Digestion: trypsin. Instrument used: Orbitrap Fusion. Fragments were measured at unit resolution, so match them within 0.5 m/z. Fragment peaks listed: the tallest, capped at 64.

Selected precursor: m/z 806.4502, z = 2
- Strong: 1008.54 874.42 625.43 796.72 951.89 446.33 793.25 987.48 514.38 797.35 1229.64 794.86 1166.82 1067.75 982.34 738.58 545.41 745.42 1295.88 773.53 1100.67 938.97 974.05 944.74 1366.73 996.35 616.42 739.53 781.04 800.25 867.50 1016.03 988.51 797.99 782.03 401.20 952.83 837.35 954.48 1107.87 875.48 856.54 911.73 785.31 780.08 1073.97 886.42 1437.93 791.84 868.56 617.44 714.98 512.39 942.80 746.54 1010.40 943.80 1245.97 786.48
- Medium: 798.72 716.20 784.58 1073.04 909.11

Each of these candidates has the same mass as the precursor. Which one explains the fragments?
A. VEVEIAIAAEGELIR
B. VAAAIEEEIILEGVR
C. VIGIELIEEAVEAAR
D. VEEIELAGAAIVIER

VIGIELIEEAVEAAR, option C.

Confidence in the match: very strong
What each peak is:
y4 446.33
b5 512.39
y5 545.41
y6 616.42
b6 625.43
b7 738.58
y7 745.42
y7 13C 746.54
parent-H2O^2 797.35
b8 867.50
b8 13C 868.56
y8 874.42
y8 13C 875.48
y9 987.48
y9 13C 988.51
b10 1067.75
y10 1100.67
b11 1166.82
y11 1229.64
b12 1295.88
b13 1366.73
b14 1437.93